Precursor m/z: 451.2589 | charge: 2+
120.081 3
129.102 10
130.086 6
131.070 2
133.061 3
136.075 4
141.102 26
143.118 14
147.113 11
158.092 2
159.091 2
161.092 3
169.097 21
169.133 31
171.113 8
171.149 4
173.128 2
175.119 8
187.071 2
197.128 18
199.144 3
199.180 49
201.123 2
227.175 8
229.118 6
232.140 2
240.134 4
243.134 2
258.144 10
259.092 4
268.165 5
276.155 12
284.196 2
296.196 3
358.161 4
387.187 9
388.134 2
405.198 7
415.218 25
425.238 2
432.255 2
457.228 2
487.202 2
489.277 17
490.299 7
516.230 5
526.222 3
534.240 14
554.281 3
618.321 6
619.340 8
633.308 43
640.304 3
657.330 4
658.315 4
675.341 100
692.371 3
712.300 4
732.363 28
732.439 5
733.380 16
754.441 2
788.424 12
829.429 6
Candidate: LIGEGSLGR, probability 99%
Chemical formula: C38H68N12O13 | Monoisotopic mass: 900.5029 Da | Precursor error: +0.4 ppm | Intensity explained: 37% | Bond coverage: 7 of 8 | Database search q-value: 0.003 | Termini: one end was not made by the enzyme | Residues the ladder does not order: S6-L7
Fragment matches:
y1 +R: 175.119
y2 +G: 232.140
y4 +SL: 432.255
y5 +G: 489.277
y6 +E: 618.321
y7 +G: 675.341
y8 +I: 788.424
b2 +LI: 227.175
b3 +G: 284.196
y1-NH3: 158.092
y7-H2O: 657.330
y7-NH3: 658.315
a2: 199.180
int. GSL-H2O: 240.134
int. GSL: 258.144
int. EGSL: 387.187

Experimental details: Sample: Marchantia polymorpha. Digestion was done with trypsin. Mass spectrometer Orbitrap Exploris 480, fragmentation HCD.